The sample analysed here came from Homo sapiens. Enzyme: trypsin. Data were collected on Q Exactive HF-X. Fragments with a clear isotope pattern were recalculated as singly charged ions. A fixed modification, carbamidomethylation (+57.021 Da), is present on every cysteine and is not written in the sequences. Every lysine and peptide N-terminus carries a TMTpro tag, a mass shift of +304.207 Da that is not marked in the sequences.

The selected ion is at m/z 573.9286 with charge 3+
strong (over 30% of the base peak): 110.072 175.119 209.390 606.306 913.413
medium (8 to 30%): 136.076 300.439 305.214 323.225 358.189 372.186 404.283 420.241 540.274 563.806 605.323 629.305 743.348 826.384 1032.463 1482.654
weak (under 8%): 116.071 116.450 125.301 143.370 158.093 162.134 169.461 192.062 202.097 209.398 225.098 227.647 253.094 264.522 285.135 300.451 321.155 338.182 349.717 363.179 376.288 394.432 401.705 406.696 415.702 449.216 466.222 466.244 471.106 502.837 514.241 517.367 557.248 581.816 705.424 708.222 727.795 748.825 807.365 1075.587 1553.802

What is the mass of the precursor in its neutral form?
In daltons, 1718.764, from (m/z − 1.00728) × 3.

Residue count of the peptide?
Residues: 11.

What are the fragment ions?
Imm-H 110.07
Imm-Y 136.08
y1-NH3 158.09
y1 175.12
internal-HS 225.10
internal-DH 253.09
cleaved tag 305.21
y2-NH3 321.16
y2 338.18
b4-H2O^2 363.18
b4^2 372.19
b5-H2O^2 406.70
b5^2 415.70
b1 420.24
y3-NH3 449.22
y3 466.24
b3 606.31
y4 629.31
y5 743.35
y6-CH4SO 826.38
y7-CH4SO 913.41

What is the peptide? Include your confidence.
N(deam)ADHSM(ox)NYQYR
Confidence: 0.99
Other candidates: none

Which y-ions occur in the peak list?
y1, y2, y3, y4 and y5.

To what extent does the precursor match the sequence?
m/z calculated: 573.9287. Resulting error: -0.2 ppm.

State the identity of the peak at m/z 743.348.
It is y5 at m/z 743.348: the last 5 residues (NYQYR), charge 1+.